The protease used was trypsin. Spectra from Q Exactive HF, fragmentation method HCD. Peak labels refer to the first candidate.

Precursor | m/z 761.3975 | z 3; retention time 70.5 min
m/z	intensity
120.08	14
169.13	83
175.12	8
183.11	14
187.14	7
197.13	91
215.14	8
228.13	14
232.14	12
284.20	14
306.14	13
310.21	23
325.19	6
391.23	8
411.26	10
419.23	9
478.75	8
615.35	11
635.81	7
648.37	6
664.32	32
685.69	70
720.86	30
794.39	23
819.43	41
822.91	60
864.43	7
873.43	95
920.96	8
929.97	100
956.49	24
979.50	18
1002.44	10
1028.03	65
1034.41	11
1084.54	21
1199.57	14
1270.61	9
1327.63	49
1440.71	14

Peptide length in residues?
23 amino acid residues.

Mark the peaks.
y1+ 175.12 | y2+ 232.14 | y6+ 648.37 | y8+ 819.43 | y9+ 956.49 | y9++ 478.75 | y10+ 1084.54 | y11+ 1199.57 | y12+ 1270.61 | y12++ 635.81 | y13+ 1327.63 | y13++ 664.32 | y14+ 1440.71 | y14++ 720.86 | y15++ 794.39 | y16++ 822.91 | y17++ 873.43 | y18++ 929.97 | y19++ 979.50 | y20++ 1028.03 | y20+++ 685.69 | b3+ 228.13 | b4+ 325.19 | y17-H2O++ 864.43 | y18-H2O++ 920.96 | internal-VP-CO 169.13 | internal-IT-CO 187.14 | internal-VP 197.13 | internal-IT 215.14 | internal-TGF 306.14 | internal-PVI 310.21 | internal-PVIT 411.26 | internal-ITGF 419.23 | internal-PVITGF 615.35 | F immonium 120.08

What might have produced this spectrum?
GAVPVITGFIGADQHGNTTTIGR, secure, 99%